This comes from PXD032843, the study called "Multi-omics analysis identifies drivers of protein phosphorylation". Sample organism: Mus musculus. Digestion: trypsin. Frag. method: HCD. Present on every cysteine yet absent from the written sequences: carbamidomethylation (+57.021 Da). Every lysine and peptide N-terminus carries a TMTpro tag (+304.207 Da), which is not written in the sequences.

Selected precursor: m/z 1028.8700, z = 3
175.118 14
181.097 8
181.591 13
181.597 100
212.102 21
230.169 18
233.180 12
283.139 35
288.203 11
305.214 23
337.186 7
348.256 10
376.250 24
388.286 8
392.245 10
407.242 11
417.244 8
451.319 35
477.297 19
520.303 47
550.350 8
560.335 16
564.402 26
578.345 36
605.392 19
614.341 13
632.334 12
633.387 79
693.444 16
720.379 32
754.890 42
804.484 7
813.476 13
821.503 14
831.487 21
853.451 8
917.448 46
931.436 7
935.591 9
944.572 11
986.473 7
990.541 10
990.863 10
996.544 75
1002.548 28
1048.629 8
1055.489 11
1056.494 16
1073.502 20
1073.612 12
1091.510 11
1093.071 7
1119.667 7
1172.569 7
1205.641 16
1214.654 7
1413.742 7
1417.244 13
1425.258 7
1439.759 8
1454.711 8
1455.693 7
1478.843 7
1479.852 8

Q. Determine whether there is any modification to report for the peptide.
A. Modified: yes (phosphorylation on S12).

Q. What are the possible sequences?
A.
#1 ATTPPNQGRPDS[+79.9663]PVYANLQELK | 98%

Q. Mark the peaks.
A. 305.21 whole tag; 348.26 a1; 376.25 b1; 451.32 y1; 477.30 b2; 550.35 a3; 560.34 y7(2+); 564.40 y2; 578.35 b3; 614.34 b9(2+); 693.44 y3; 720.38 b11(2+); 754.89 b12-H3PO4(2+); 804.48 y4-NH3; 821.50 y4; 996.54 b7-H2O; 1048.63 y6; 1119.67 y7; 1439.76 b11; 1478.84 y10; 1479.85 y10 isotope

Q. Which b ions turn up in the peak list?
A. b1, b2, b3, b9 and b11.

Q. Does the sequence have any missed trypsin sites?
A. No site was missed.

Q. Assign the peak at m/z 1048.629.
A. The identity of the m/z 1048.629 peak is y6: the last 6 residues (NLQELK), charge 1+.